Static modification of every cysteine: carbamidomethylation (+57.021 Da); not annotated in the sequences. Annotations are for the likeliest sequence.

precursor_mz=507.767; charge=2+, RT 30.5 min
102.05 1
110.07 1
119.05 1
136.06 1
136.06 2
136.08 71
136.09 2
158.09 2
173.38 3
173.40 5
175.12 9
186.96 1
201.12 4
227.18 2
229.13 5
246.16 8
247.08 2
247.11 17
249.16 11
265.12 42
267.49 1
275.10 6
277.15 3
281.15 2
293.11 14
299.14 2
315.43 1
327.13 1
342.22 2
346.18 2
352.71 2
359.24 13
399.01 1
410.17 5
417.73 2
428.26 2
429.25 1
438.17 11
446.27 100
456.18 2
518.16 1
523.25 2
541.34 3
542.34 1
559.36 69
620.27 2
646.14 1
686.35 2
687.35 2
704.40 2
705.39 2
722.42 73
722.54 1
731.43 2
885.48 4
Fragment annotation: 175.12 (y1+), 246.16 (y2+), 359.24 (y3+), 446.27 (y4+), 559.36 (y5+), 722.42 (y6+), 885.48 (y7+), 293.11 (b2+), 456.18 (b3+), 158.09 (y1-NH3+), 229.13 (y2-NH3+), 428.26 (y4-H2O+), 429.25 (y4-NH3+), 541.34 (y5-H2O+), 704.40 (y6-H2O+), 705.39 (y6-NH3+), 352.71 (y6-H2O++), 275.10 (b2-H2O+), 438.17 (b3-H2O+), 102.05 (a1+), 265.12 (a2+), 201.12 (int LS), 249.16 (int YL-CO), 277.15 (int YL), 299.14 (int YY-CO), 327.13 (int YY), 136.08 (Imm-Y)
Sequence: EYYLSLAR (0.99)
PTMs: none
Matched intensity: 88%
Bonds covered: 7 of 7
Precursor neutral mass: 1013.519 Da
Order taken from the database: none

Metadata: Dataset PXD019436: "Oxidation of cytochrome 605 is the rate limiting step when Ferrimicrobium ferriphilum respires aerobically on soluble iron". This one is from Ferrimicrobium acidiphilum DSM 19497. Sample details: run type: fraction series; strain: DSM 19497; material: cells; fraction: basic reverse phase fraction 09. The proteins underwent trypsin digestion. How were the spectra acquired? On Orbitrap Fusion, using HCD.